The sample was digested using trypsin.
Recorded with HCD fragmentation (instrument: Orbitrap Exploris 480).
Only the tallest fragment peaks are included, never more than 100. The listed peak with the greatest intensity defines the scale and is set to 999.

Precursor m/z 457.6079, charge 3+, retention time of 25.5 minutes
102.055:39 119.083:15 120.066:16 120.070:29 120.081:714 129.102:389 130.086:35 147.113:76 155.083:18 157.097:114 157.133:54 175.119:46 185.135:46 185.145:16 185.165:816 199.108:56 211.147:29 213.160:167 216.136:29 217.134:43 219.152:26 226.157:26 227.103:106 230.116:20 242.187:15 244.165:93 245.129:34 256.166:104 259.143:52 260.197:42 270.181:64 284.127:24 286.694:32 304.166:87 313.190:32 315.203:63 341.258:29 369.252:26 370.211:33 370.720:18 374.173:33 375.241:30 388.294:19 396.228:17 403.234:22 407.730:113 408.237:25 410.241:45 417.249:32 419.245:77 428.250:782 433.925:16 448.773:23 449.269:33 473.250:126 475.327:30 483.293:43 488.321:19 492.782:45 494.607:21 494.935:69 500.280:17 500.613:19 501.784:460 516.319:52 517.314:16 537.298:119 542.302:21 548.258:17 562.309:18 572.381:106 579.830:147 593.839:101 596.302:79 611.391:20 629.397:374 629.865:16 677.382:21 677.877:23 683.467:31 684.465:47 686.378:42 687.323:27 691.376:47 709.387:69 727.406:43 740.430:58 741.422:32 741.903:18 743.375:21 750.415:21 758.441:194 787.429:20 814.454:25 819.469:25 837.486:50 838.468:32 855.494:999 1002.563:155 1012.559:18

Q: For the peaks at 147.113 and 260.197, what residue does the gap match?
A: Subtraction gives 113.084, which matches the residue mass of leucine or isoleucine (L/I) (113.084).

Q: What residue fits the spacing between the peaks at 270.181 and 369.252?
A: The gap equals 99.071 and corresponds to valine (V), which has a residue mass of 99.068.

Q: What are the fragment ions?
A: {"y1": 147.113, "y2": 260.197, "y3": 388.294, "y4": 475.327, "y5": 572.381, "y5++": 286.694, "y6": 629.397, "y6++": 315.203, "y7": 758.441, "y8": 855.494, "y8++": 428.250, "y9": 1002.563, "y9++": 501.784, "y11++": 579.830, "b2": 213.160, "b3": 270.181, "b4": 369.252, "b5": 516.319, "y1-H2O": 129.102, "y1-NH3": 130.086, "y6-H2O": 611.391, "y7-H2O": 740.430, "y7-NH3": 741.422, "y7-H2O++": 370.720, "y8-H2O": 837.486, "y8-NH3": 838.468, "y8-H2O++": 419.245, "y9-H2O++": 492.782, "a2": 185.165, "a3": 242.187, "a4": 341.258, "a5": 488.321, "internal-GP": 155.083, "internal-VG": 157.097, "internal-PE-CO": 199.108, "internal-SK": 216.136, "internal-FP-CO": 217.134, "internal-PE": 227.103, "internal-FP": 245.129, "internal-VGV": 256.166, "internal-PEG": 284.127, "internal-GVF": 304.166, "internal-PSK": 313.190, "internal-GPSK": 370.211, "internal-FPE": 374.173, "internal-VGVF": 403.234, "internal-PEGPSK": 596.302, "immonium E": 102.055, "immonium F": 120.081}

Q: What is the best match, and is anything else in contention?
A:
1) LVGVFPEGPSKLK (99%)

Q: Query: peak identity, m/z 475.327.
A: m/z 475.327, ion y4, the last 4 residues (SKLK), charge 1+.